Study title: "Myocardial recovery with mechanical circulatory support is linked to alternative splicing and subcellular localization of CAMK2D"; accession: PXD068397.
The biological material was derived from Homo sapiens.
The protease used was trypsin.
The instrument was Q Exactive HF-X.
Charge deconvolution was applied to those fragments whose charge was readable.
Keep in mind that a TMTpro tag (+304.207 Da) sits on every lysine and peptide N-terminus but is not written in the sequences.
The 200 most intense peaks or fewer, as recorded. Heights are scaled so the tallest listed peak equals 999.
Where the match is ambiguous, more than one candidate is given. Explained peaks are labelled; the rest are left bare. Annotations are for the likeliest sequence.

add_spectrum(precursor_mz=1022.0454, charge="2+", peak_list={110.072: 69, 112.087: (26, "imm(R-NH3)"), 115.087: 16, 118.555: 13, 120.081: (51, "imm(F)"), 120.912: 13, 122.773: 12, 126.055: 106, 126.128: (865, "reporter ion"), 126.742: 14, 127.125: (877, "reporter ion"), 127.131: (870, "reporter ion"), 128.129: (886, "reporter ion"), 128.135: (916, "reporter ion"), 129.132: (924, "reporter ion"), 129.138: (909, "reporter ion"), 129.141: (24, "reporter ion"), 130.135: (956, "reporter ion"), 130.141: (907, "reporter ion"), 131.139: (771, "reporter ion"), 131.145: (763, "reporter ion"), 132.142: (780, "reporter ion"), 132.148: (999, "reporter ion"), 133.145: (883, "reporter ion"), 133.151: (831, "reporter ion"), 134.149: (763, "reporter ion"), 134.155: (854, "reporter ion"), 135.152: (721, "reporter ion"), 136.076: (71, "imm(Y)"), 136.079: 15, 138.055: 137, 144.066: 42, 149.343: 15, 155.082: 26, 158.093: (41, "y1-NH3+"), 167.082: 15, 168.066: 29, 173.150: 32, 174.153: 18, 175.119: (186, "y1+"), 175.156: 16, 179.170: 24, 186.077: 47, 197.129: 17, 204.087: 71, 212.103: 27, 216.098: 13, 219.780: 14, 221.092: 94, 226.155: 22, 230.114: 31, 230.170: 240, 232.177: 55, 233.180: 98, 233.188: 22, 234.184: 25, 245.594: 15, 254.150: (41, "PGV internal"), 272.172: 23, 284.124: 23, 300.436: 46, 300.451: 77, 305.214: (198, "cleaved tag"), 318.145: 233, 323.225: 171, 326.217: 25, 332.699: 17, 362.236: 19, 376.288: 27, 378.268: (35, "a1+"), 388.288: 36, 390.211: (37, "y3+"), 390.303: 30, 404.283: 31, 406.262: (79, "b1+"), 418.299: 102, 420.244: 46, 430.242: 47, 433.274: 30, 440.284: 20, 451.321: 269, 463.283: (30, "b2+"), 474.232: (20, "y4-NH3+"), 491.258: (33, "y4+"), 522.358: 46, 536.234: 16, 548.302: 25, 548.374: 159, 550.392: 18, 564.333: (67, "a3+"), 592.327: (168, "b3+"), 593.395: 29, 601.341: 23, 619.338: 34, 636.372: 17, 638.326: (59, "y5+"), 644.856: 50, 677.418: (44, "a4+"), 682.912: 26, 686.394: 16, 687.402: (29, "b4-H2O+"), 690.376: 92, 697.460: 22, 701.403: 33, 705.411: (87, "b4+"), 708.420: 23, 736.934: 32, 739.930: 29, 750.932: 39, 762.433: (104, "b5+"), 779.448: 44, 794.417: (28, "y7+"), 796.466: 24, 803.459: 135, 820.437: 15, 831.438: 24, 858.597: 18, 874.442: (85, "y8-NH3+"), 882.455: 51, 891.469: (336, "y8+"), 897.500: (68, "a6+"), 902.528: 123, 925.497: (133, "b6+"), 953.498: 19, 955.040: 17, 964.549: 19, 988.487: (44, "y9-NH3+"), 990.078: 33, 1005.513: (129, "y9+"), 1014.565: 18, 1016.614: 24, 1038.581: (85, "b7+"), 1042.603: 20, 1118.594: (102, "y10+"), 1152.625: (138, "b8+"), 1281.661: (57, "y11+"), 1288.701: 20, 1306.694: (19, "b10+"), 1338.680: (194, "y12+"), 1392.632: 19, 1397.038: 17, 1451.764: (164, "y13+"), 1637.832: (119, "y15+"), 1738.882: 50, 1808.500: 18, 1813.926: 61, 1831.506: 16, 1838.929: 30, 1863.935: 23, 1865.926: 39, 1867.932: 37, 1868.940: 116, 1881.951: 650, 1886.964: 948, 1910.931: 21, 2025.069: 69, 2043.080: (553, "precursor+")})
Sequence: TGELGYLNPGVFTQSR
Assignment confidence: firm
Competing matches: none found
Mods: only the fixed ones
Theoretical neutral mass: 2042.0757 Da
Error: +0.2 ppm
Bond coverage: 14 of 15
Protein match: Vitamin K-dependent gamma-carboxylase (GGCX, P38435)
Position in protein: 420-435
Precursor neutral mass: 2042.076 Da